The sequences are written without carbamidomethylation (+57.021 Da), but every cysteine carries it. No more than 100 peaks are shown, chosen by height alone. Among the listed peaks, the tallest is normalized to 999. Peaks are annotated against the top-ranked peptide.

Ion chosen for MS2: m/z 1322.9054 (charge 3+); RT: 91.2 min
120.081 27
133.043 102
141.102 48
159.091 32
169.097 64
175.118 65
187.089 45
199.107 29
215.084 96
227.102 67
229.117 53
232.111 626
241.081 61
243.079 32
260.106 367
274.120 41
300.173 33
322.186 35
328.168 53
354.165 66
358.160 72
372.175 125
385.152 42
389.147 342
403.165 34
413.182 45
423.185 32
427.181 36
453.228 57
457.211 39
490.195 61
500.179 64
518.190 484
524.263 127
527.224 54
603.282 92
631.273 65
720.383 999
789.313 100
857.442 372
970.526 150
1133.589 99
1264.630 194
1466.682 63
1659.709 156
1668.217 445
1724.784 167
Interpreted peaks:
720.383,y6
232.111,a2
518.190,b4
857.442,y7
260.106,b2
389.147,b3
1264.630,y10
1724.784,y15
1659.709,y29-18^2
970.526,y8
524.263,y4
372.175,internal EEL
133.043,a1
789.313,internal PEWNFD
1133.589,y9
603.282,a5
358.160,internal VEE
227.102,internal PE
354.165,internal EEL-18
631.273,b5
175.118,y1
500.179,b4-18
1466.682,y12
490.195,a4
453.228,y3
527.224,internal PEWN
229.117,internal VE
413.182,internal PEW
322.186,y2
159.091,immonium W
423.185,internal SSTF
199.107,internal PE-28
120.081,immonium F
Likeliest peptide: CVEELPEWNFDGSSTFQSEGSNSDMYLHPVAMFR
Reliability: 0.90
Modified residues: only the fixed ones | Elemental formula: C173H248N44O58S3 | Theoretical neutral mass: 3965.6971 Da | Precursor mass error: -0.7 ppm | Intensity explained: 83% | Bonds covered: 15 of 33 | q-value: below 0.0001 | Species: Mus musculus | Neutral mass: 3965.694 Da

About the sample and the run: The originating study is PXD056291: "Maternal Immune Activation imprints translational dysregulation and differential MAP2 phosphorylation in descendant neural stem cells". The sample derives from Mus musculus. Peptides were produced with trypsin as the protease. Recorded on Q Exactive.